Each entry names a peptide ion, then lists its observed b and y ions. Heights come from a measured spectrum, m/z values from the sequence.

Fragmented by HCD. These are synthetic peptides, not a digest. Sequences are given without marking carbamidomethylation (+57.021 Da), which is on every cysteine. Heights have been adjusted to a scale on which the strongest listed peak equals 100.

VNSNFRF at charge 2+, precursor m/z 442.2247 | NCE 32
166.0863 | 21% y1+; 214.1186 | 17% b2+; 301.1506 | 2% b3+; 322.1874 | 11% y2+;
469.2558 | 20% y3+; 583.2987 | 18% y4+; 670.3307 | 100% y5+; 784.3737 | 94% y6+

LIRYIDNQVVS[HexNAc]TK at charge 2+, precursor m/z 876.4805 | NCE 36
147.1128 | 34% y1+; 227.1754 | 5% b2+; 248.1605 | 41% y2+; 383.2765 | 16% b3+;
444.7505 | 14% b7++; 508.7798 | 42% b8++; 546.3398 | 5% b4+; 558.3140 | 14% b9++;
659.4239 | 17% b5+; 774.4509 | 100% b6+; 888.4938 | 26% b7+; 1016.5524 | 75% b8+;
1115.6207 | 64% b9+; 1214.6892 | 43% b10+

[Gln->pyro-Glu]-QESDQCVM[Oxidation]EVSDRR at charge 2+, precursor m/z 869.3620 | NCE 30
175.1190 | 24% y1+; 241.0819 | 2% b2+; 328.1139 | 3% b3+; 331.2201 | 100% y2+;
443.1409 | 11% b4+; 446.2470 | 2% y3+; 454.7164 | 2% y7++; 504.2506 | 2% y8++;
533.2791 | 4% y4+; 571.1995 | 27% b5+; 584.2659 | 4% y9++; 632.3475 | 8% y5+;
648.2952 | 96% y10++; 705.8087 | 3% y11++; 731.2301 | 29% b6+; 749.3246 | 12% y12++;
761.3900 | 3% y6+; 830.2985 | 12% b7+; 977.3339 | 5% b8+; 1106.3765 | 3% b9+;
1205.4449 | 2% b10+; 1563.6050 | 3% b13+

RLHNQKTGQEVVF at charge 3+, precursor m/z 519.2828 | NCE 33
166.0863 | 93% y1+; 204.1293 | 4% b3++; 265.1547 | 28% y2+; 270.1924 | 8% b2+;
407.2514 | 28% b3+; 521.2943 | 13% b4+; 532.2914 | 19% b9++; 596.8127 | 94% b10++;
646.3469 | 100% b11++; 649.3528 | 21% b5+; 695.8811 | 21% b12++; 777.4478 | 7% b6+

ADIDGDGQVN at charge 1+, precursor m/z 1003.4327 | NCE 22
232.1292 | 3% y2+; 360.1878 | 4% y3+; 415.1823 | 1% b4+; 417.2092 | 7% y4+;
472.2038 | 1% b5+; 532.2361 | 3% y5+; 587.2308 | 9% b6+; 589.2576 | 14% y6+;
644.2522 | 4% b7+; 704.2845 | 11% y7+; 772.3108 | 63% b8+; 817.3687 | 5% y8+;
871.3792 | 100% b9+

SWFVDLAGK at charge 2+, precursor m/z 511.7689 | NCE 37
147.1128 | 14% y1+; 204.1343 | 54% y2+; 274.1186 | 100% b2+; 275.1714 | 75% y3+;
388.2554 | 47% y4+; 421.1870 | 4% b3+; 503.2824 | 50% y5+; 602.3508 | 41% y6+;
749.4192 | 72% y7+

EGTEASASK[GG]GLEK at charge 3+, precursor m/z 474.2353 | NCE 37
147.1128 | 39% y1+; 187.0713 | 7% b2+; 276.1554 | 24% y2+; 288.1190 | 6% b3+;
344.7030 | 2% y5++; 388.2191 | 7% y6++; 389.2395 | 13% y3+; 423.7376 | 7% y7++;
446.2609 | 100% y4+; 467.2536 | 5% y8++; 502.7722 | 2% y9++; 575.2308 | 1% b6+;
688.3988 | 25% y5+; 775.4308 | 53% y6+; 846.4680 | 22% y7+; 933.5000 | 16% y8+;
1004.5371 | 7% y9+

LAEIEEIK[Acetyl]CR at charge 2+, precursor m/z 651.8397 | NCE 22
175.1190 | 9% y1+; 185.1284 | 33% b2+; 314.1711 | 65% b3+; 335.1496 | 32% y2+;
427.2551 | 32% b4+; 438.7158 | 3% y6++; 495.2579 | 8% y7++; 505.2551 | 64% y3+;
556.2977 | 21% b5+; 559.7792 | 42% y8++; 595.2977 | 12% y9++; 618.3392 | 39% y4+;
685.3403 | 26% b6+; 747.3818 | 55% y5+; 798.4244 | 20% b7+; 876.4244 | 100% y6+;
968.5299 | 12% b8+; 989.5084 | 42% y7+; 1118.5510 | 23% y8+; 1128.5605 | 4% b9+;
1189.5881 | 5% y9+

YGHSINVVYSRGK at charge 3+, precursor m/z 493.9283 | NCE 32
147.1128 | 4% y1+; 305.6690 | 8% y5++; 336.6586 | 6% b6++; 355.2032 | 7% y6++;
358.1510 | 4% b3+; 360.2354 | 1% y3+; 386.1928 | 4% b7++; 404.7374 | 1% y7++;
445.1830 | 2% b4+; 447.2674 | 15% y4+; 461.7589 | 5% y8++; 558.2671 | 4% b5+;
561.8170 | 2% y10++; 610.3307 | 100% y5+; 630.3464 | 3% y11++; 658.8571 | 2% y12++;
672.3100 | 28% b6+; 709.3992 | 30% y6+; 771.3784 | 30% b7+; 808.4676 | 3% y7+;
870.4468 | 2% b8+; 922.5105 | 2% y8+

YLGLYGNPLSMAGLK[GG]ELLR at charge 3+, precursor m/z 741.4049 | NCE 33
175.1190 | 23% y1+; 277.1547 | 59% b2+; 288.2030 | 16% y2+; 334.1761 | 90% b3+;
401.2871 | 9% y3+; 447.2602 | 9% b4+; 530.3297 | 24% y4+; 616.3450 | 13% y10++;
721.4134 | 74% y12++; 772.4676 | 40% y5+; 778.4349 | 8% y13++; 806.9456 | 11% y14++;
885.5516 | 16% y6+; 888.4773 | 24% y15++; 942.5731 | 89% y7+; 945.0193 | 8% y16++;
973.5300 | 13% y17++; 1013.6102 | 87% y8+; 1144.6506 | 48% y9+; 1231.6827 | 100% y10+;
1344.7667 | 24% y11+; 1441.8196 | 68% y12+

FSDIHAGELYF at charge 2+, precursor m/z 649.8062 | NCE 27
166.0863 | 61% y1+; 235.1077 | 3% b2+; 329.1496 | 37% y2+; 350.1347 | 2% b3+;
429.1931 | 3% b8++; 463.2187 | 3% b4+; 485.7351 | 7% b9++; 567.2667 | 2% b10++;
600.2776 | 8% b5+; 671.3148 | 15% b6+; 728.3362 | 4% b7+; 836.3937 | 3% y7+;
857.3788 | 42% b8+; 949.4778 | 1% y8+; 970.4629 | 100% b9+; 1064.5048 | 5% y9+;
1133.5262 | 35% b10+; 1151.5367 | 5% y10+